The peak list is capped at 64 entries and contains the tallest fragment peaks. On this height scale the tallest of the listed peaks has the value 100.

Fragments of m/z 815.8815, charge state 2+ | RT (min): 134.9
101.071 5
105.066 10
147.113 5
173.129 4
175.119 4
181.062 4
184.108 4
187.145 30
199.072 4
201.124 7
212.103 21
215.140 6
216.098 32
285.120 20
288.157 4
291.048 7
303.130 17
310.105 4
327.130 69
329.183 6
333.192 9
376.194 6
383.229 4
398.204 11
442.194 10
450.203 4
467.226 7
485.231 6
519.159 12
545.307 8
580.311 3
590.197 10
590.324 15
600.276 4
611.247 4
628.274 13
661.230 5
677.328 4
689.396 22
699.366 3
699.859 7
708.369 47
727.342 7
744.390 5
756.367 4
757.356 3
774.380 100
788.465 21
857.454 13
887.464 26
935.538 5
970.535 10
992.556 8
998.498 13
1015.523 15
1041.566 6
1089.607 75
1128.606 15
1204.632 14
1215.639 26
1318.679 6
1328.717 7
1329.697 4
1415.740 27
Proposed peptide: C[Pyro-carbamidomethyl]M[Oxidation]LDAALSTLNTHGK
Reliability: uncertain
Labelled peaks:
y1: 147.113
y8: 857.454
y9: 970.535
y10: 1041.566
b2: 291.048
b4: 519.159
b5: 590.197
b6: 661.230

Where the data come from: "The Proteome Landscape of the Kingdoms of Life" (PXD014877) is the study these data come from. The sample: organism: Gallus gallus; fraction: high-pH fraction 7. The proteins were cleaved with trypsin. The fragmentation method was HCD, and the measurements were made on Q Exactive.